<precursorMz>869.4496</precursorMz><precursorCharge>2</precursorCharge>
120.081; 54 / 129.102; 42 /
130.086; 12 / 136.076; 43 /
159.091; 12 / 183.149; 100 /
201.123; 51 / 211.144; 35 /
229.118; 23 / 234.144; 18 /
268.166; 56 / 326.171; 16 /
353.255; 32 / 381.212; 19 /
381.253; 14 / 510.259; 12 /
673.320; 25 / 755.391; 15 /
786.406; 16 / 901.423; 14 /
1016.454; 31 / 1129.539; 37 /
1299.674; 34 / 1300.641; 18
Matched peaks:
| m/z | ion |
|---|---|
| 234.14 | y2 |
| 381.21 | y3 |
| 510.26 | y4 |
| 673.32 | y5 |
| 786.41 | y6 |
| 901.42 | y7 |
| 1016.45 | y8 |
| 1129.54 | y9 |
| 755.39 | y13^2 |
| 229.12 | b2 |
| 326.17 | b3 |
| 129.10 | y1-H2O |
| 130.09 | y1-NH3 |
| 201.12 | a2 |
| 183.15 | LP-CO internal |
| 211.14 | LP internal |
| 268.17 | PLG internal |
| 120.08 | immonium F |
| 136.08 | immonium Y |
Leading candidate: DLPLGLLDDIYEFSK [99%]
Theoretical neutral mass: 1736.8873 Da | Precursor mass error: -1.5 ppm | Source protein: NADH dehydrogenase [ubiquinone] iron-sulfur protein 2, mitochondrial (Ndufs2, Q91WD5) | Location: 235-249

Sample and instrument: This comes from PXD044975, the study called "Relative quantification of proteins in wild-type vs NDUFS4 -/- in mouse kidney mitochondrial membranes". Sample: Mus musculus. Cleavage enzyme: trypsin. Spectra were recorded on Q Exactive HF using HCD fragmentation.